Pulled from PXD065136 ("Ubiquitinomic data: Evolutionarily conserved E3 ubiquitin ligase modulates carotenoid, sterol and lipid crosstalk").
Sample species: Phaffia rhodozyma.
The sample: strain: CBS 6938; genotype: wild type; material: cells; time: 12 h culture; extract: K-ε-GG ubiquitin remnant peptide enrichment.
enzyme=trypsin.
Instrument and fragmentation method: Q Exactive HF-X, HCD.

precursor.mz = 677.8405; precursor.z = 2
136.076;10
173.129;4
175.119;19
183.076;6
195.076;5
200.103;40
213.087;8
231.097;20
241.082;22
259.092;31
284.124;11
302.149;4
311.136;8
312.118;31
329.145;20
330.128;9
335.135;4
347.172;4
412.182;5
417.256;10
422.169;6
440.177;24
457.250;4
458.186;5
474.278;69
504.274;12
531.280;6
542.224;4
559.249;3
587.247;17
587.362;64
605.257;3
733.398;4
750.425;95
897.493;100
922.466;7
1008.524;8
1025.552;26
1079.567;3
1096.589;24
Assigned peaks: 175.119 -> y1, 417.256 -> y2, 474.278 -> y3, 587.362 -> y4, 750.425 -> y5, 897.493 -> y6, 1025.552 -> y7, 1096.589 -> y8, 259.092 -> b2, 330.128 -> b3, 458.186 -> b4, 605.257 -> b5, 457.250 -> y3-NH3, 733.398 -> y5-NH3, 1008.524 -> y7-NH3, 1079.567 -> y8-NH3, 241.082 -> b2-H2O, 312.118 -> b3-H2O, 440.177 -> b4-H2O, 587.247 -> b5-H2O, 231.097 -> a2, 200.103 -> AQ internal, 311.136 -> FY internal, 329.145 -> EAQ internal, 347.172 -> AQF internal, 136.076 -> immonium Y
Call: EEAQFYLGK[GG]R
Conf.: 99%
Modifications: a diglycine remnant of ubiquitin on K9 | Chemical formula: C60H91N17O19 | Calculated monoisotopic mass: 1353.6677 Da | Protein match: 60s ribosomal protein l33-a-like protein (A0A0F7SHC6) | Residues: 38-47 | Taxon: Phaffia rhodozyma | Measured neutral mass: 1353.666 Da | Order not fixed by the main ion series: none